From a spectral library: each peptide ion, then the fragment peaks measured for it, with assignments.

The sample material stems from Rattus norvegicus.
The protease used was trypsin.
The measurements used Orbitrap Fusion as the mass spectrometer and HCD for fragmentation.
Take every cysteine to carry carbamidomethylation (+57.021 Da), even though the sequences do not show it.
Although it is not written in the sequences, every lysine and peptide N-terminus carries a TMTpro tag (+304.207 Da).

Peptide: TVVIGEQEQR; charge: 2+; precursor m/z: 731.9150
<peaks>
(154.062,4)
(158.093,18) <y1-NH3>
(175.119,69) <y1>
(185.165,3)
(187.072,15) <internal GE>
(226.119,3)
(230.171,11)
(233.181,10)
(240.098,14) <internal EQ-H2O>
(241.082,4)
(258.109,14) <internal EQ>
(268.141,11)
(269.125,9)
(286.152,28) <y2-NH3>
(303.178,100) <y2>
(305.215,16) <cleaved tag>
(315.131,13) <internal GEQ>
(362.237,10)
(369.141,7)
(378.268,11) <a1>
(380.157,7)
(406.263,48) <b1>
(415.195,4) <y3-NH3>
(428.215,8) <internal IGEQ>
(432.221,8) <y3>
(444.174,13) <internal GEQE>
(477.337,12) <a2>
(487.322,4) <b2-H2O>
(505.332,49) <b2>
(525.243,5)
(542.269,9) <y4-H2O>
(543.253,8) <y4-NH3>
(557.258,4)
(560.280,46) <y4>
(576.405,10) <a3>
(604.401,76) <b3>
(689.323,5) <y5>
(717.485,29) <b4>
(729.319,11) <y6-NH3>
(746.344,26) <y6>
(774.506,12) <b5>
(842.401,4) <y7-NH3>
(859.429,25) <y7>
(903.548,16) <b6>
(958.497,20) <y8>
(1031.607,4) <b7>
(1057.566,18) <y9>
(1158.612,9)
(1230.647,8)
(1233.654,10)
(1263.673,5)
(1284.663,12)
(1285.660,14)
(1287.672,10)
(1288.671,16)
(1289.678,18)
(1290.678,18)
(1301.685,42)
(1302.684,86)
(1303.604,4)
(1305.695,63)
(1306.698,90)
(1307.702,95)
(1334.693,3)
</peaks>
Conf.: very high, 99%

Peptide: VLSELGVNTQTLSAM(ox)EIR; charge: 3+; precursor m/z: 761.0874
<peaks>
(157.098,9) <internal GV>
(158.093,6) <y1-NH3>
(171.077,7)
(171.113,6) <internal LG>
(173.056,24)
(175.119,46) <y1>
(198.088,10) <internal NT-H2O>
(199.072,9)
(212.104,9) <internal TQ-H2O>
(213.087,7)
(216.098,18) <internal NT>
(230.114,11) <internal TQ>
(230.171,14)
(233.180,6)
(269.129,11)
(272.172,58)
(286.140,19)
(288.203,34) <y2>
(297.124,7)
(305.215,17) <cleaved tag>
(357.178,9)
(358.219,6)
(376.289,15) <a1>
(404.284,57) <b1>
(430.174,10)
(451.321,53)
(498.236,6)
(500.284,9) <y4-CH4SO>
(502.177,27)
(517.368,39) <b2>
(526.177,8)
(552.369,93)
(570.239,6)
(571.321,12) <y5-CH4SO>
(586.390,18) <b3-H2O>
(604.400,25) <b3>
(611.265,9)
(628.292,5)
(635.320,8) <y5>
(658.354,43) <y6-CH4SO>
(665.453,31)
(705.448,15) <a4>
(715.432,12) <b4-H2O>
(719.463,5)
(722.351,20) <y6>
(732.436,6)
(733.443,100) <b4>
(743.415,7)
(771.437,27) <y7-CH4SO>
(810.324,6)
(811.306,7)
(835.435,10) <y7>
(846.526,27) <b5>
(872.485,50) <y8-CH4SO>
(885.535,6) <b6-H2O>
(903.549,74) <b6>
(936.484,13) <y8>
(974.623,7) <a7>
(983.517,9)
(1000.544,16) <y9-CH4SO>
(1002.617,10) <b7>
(1101.593,17) <y10-CH4SO>
(1198.617,7)
(1215.635,12) <y11-CH4SO>
</peaks>
Conf.: very high, 99%

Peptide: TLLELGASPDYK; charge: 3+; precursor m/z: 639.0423
<peaks>
(120.081,7)
(136.076,9) <Y immonium>
(142.087,45)
(157.097,5)
(159.077,4)
(159.113,10)
(167.082,4)
(169.061,4)
(171.113,6)
(173.093,33)
(175.119,5)
(185.092,14)
(197.129,4)
(205.119,20)
(213.087,21)
(215.140,7)
(216.098,4) <internal GAS>
(225.124,4)
(230.114,64)
(230.171,14)
(233.181,5)
(241.082,8)
(243.134,14)
(259.093,5)
(262.140,21)
(278.114,5)
(282.109,3) <internal SPD-H2O>
(295.141,14)
(300.119,5) <internal SPD>
(305.215,15) <cleaved tag>
(323.216,4)
(341.146,12)
(381.241,4)
(388.289,5)
(391.263,4)
(404.284,4)
(406.263,16) <b1>
(413.736,5) <y4++>
(418.255,4)
(418.299,9)
(419.258,59)
(451.321,32) <y1>
(452.284,5)
(491.353,4) <a2>
(501.336,6) <b2-H2O>
(504.348,27)
(519.348,39) <b2>
(531.340,7)
(532.343,100)
(604.437,4) <a3>
(614.385,28) <y2>
(617.432,9)
(632.432,31) <b3>
(644.422,6)
(645.427,81)
(729.412,19) <y3>
(733.479,5) <a4>
(758.511,26)
(761.474,68) <b4>
(820.490,5)
(826.464,15) <y4>
(874.558,6) <b5>
(887.554,15)
(931.580,9) <b6>
</peaks>
Conf.: very high, 99%